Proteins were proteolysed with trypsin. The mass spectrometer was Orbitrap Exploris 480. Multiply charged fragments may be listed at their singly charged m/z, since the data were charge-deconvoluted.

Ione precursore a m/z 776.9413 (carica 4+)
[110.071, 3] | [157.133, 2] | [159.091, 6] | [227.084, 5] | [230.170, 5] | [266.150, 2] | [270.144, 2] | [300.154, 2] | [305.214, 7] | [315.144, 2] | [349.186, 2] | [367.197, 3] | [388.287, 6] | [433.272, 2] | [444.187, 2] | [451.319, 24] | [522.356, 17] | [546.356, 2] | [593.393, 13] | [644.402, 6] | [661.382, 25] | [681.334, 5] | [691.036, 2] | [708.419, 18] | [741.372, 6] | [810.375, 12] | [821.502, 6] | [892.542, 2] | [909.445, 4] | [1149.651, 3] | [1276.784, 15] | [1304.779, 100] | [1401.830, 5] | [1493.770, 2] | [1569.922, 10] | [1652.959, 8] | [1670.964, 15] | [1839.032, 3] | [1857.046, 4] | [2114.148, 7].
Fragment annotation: 451.319 = y1, 522.356 = y2, 593.393 = y3, 708.419 = y4, 821.502 = y5, 892.542 = y6, 433.272 = b2, 546.356 = b3, 661.382 = b4, 1304.779 = b7, 1401.830 = b8, 1569.922 = b10, 1670.964 = b11, 1857.046 = b12, 2114.148 = b14, 1652.959 = b11-H2O, 1839.032 = b12-H2O, 1276.784 = a7, 266.150 = int. PPA, 270.144 = int. PAT, 300.154 = int. EVA, 315.144 = int. WQ, 367.197 = int. PPAT, 444.187 = int. WQE, 644.402 = int. PNK[TMTpro], 681.334 = int. PPATWQ, 159.091 = imm(W), 305.214 = whole tag
Peptide: [TMTpro]-AGLDPNK[TMTpro]PPATWQEVAIDAAK[TMTpro]
Assignment confidence: 99%
Also possible: none close
Formula: C122[13C]21H229N29[15N]6O40; Theoretical neutral mass: 3103.7488 Da; Matched intensity: 86%; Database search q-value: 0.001